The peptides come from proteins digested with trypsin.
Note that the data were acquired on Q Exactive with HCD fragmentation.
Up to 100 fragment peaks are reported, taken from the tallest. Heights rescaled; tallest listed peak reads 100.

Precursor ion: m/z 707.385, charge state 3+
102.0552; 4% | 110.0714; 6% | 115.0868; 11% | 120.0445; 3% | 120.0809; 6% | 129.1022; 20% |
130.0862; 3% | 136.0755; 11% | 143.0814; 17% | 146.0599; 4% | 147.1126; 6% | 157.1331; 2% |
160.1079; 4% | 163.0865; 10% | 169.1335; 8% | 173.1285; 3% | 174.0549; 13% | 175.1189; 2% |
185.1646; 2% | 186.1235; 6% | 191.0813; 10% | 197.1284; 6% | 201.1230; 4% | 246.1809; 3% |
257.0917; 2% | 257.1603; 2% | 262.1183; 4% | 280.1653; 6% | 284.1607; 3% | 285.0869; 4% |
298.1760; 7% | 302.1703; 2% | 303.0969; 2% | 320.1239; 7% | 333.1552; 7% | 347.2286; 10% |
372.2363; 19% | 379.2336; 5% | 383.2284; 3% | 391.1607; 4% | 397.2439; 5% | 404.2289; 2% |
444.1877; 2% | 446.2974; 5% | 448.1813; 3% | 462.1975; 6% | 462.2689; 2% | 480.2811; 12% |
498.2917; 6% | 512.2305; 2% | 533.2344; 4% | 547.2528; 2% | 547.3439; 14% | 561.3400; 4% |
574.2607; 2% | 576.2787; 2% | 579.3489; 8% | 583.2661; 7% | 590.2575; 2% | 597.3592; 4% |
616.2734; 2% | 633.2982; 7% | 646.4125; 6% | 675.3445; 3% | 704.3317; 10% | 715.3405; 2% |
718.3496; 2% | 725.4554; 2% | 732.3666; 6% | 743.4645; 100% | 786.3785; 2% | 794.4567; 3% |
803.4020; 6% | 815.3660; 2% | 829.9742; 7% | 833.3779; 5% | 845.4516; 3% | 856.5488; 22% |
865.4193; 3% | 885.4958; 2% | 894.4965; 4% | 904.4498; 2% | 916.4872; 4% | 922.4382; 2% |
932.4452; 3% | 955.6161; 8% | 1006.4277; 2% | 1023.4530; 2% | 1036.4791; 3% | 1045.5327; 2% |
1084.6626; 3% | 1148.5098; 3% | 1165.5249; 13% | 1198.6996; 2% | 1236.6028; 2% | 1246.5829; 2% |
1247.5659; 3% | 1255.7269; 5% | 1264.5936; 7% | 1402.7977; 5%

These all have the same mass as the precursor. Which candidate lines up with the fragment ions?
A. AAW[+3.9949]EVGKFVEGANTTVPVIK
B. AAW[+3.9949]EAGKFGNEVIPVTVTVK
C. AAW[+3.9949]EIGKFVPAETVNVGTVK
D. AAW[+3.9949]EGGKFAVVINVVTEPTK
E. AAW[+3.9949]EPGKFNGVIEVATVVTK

Result: B, AAW[+3.9949]EAGKFGNEVIPVTVTVK. The b and y ion matches total 6 for A, 29 for B, 8 for C, 9 for D and 10 for E.

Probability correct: 90%
Peaks accounted for: 147.1126 -> y1; 246.1809 -> y2; 347.2286 -> y3; 446.2974 -> y4; 547.3439 -> y5; 646.4125 -> y6; 743.4645 -> y7; 372.2363 -> y7++; 856.5488 -> y8; 955.6161 -> y9; 1084.6626 -> y10; 1198.6996 -> y11; 1255.7269 -> y12; 1402.7977 -> y13; 794.4567 -> y15++; 829.9742 -> y16++; 894.4965 -> y17++; 143.0814 -> b2; 333.1552 -> b3; 462.1975 -> b4; 533.2344 -> b5; 590.2575 -> b6; 718.3496 -> b7; 865.4193 -> b8; 922.4382 -> b9; 1036.4791 -> b10; 1165.5249 -> b11; 583.2661 -> b11++; 1264.5936 -> b12; 129.1022 -> y1-H2O; 130.0862 -> y1-NH3; 725.4554 -> y7-H2O; 885.4958 -> y17-H2O++; 444.1877 -> b4-H2O; 574.2607 -> b11-H2O++; 1246.5829 -> b12-H2O; 1247.5659 -> b12-NH3; 115.0868 -> a2; 1236.6028 -> a12; 169.1335 -> internal PV-CO; 173.1285 -> internal VT-CO; 186.1235 -> internal GK; 197.1284 -> internal PV; 201.1230 -> internal VT; 257.1603 -> internal AGK; 262.1183 -> internal AW[+3.9949]; 280.1653 -> internal PVT-H2O; 284.1607 -> internal TVT-H2O; 298.1760 -> internal PVT; 302.1703 -> internal TVT; 320.1239 -> internal W[+3.9949]E; 391.1607 -> internal AW[+3.9949]E; 397.2439 -> internal PVTV; 404.2289 -> internal AGKF; 448.1813 -> internal W[+3.9949]EAG; 498.2917 -> internal PVTVT; 597.3592 -> internal PVTVTV; 102.0552 -> Imm-E; 120.0809 -> Imm-F